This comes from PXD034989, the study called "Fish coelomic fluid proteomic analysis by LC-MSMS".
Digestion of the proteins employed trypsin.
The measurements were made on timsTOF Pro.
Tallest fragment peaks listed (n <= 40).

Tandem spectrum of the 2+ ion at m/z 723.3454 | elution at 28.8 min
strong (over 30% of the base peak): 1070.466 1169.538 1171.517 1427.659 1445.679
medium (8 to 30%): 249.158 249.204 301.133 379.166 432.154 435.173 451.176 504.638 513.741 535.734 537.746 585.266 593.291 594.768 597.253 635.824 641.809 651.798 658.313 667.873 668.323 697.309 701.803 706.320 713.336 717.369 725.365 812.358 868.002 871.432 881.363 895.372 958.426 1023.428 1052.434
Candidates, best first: {"YLVNNEHWDQK": "99%"}
Theoretical neutral mass: 1444.6735 Da
Intensity explained: 44%
Cleavages seen: 5 of 10
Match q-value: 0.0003
Observed mass: 1444.676 Da
Annotated peaks:
ion	m/z
parent	1445.679
y9	1169.538
y8	1070.466
b9	1171.517
y5	713.336
y10²⁺	641.809
a2	249.158
y8²⁺	535.734
y9²⁺	585.266